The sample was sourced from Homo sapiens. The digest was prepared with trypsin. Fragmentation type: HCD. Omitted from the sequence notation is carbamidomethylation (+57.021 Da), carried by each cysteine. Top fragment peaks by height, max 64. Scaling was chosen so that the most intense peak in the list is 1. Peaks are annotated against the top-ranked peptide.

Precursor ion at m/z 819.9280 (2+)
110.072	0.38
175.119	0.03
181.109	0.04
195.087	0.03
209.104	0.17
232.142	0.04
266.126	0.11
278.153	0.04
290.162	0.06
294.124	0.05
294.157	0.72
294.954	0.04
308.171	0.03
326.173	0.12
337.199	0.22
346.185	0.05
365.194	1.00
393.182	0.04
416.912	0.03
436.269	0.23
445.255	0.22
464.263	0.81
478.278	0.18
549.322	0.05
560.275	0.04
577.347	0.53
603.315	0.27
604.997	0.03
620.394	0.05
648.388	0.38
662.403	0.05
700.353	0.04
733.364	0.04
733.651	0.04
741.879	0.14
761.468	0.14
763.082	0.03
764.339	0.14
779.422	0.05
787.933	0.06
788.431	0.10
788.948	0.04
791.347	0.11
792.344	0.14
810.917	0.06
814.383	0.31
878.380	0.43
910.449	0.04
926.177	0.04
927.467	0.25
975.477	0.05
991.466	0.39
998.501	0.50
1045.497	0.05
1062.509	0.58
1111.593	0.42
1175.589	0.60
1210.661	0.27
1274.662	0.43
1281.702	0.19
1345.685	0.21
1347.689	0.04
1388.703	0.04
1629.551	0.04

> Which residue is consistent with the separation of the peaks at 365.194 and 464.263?
Measured gap 99.069 versus residue mass 99.068: a match to valine (V).

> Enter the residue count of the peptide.
Residue count: 16.

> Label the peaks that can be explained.
175.119	y(1)
232.142	y(2)
346.185	y(3)
445.255	y(4)
560.275	y(5)
764.339	y(7)
878.380	y(8)
991.466	y(9)
1062.509	y(10)
1175.589	y(11)
1274.662	y(12)
1345.685	y(13)
741.879	y(14) 2+
294.157	b(3)
365.194	b(4)
464.263	b(5)
577.347	b(6)
648.388	b(7)
761.468	b(8)
814.383	y(8)-CH4SO
927.467	y(9)-CH4SO
998.501	y(10)-CH4SO
1111.593	y(11)-CH4SO
1210.661	y(12)-CH4SO
1281.702	y(13)-CH4SO
733.364	y(14)-NH3 2+
337.199	a(4)
436.269	a(5)
620.394	a(7)
810.917	precursor-H2O 2+
181.109	int HA-CO
195.087	int GH
209.104	int HA
266.126	int GHA
308.171	int HAV
110.072	imm H

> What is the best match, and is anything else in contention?
1. VGHAVLAINGM(ox)DVNGR (firm)